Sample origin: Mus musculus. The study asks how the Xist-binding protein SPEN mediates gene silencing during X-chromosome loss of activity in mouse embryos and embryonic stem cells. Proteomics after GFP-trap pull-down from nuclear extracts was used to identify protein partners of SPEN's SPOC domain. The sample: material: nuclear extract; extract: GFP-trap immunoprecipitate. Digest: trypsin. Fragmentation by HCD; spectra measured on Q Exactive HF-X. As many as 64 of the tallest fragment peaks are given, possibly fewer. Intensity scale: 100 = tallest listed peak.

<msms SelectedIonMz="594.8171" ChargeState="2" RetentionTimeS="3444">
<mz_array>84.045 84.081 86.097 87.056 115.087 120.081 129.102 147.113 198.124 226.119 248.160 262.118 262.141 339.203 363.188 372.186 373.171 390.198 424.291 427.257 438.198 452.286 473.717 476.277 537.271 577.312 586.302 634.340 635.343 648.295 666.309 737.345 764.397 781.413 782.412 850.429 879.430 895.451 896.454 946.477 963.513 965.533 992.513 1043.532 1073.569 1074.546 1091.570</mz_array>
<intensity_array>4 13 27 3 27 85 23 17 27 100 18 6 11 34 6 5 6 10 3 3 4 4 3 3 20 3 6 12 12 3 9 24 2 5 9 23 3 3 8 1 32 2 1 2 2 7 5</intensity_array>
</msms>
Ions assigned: 147.113: y1 +K; 262.141: y2 +D; 390.198: y3 +Q; 537.271: y4 +F; 666.309: y5 +E; 737.345: y6 +A; 850.429: y7 +L; 963.513: y8 +L; 1091.570: y9 +Q; 226.119: b2 +PQ; 339.203: b3 +L; 452.286: b4 +L; 129.102: y1-H2O; 372.186: y3-H2O; 373.171: y3-NH3; 648.295: y5-H2O; 1073.569: y9-H2O; 1074.546: y9-NH3; 635.343: b6-NH3; 782.412: b7-NH3; 198.124: a2; 424.291: a4; 586.302: prec-NH3++; 427.257: internal-LLAE; 84.045: imm(E-H2O); 84.081: imm(K-NH3); 86.097: imm(L/I); 120.081: imm(F)
Sequence: PQLLAEFQDK
Assignment confidence: firm, 99%
Molecular formula: C54H85N13O17
Calculated monoisotopic mass: 1187.6186 Da
Share of listed intensity explained: 82%
Cleavages seen: 9 of 9
Source protein: Sal-like protein 4 (Sall4, Q8BX22)
Location: 444-453
Measured neutral mass: 1187.620 Da
Termini: one end was not made by the enzyme
Stretches of unproven order: none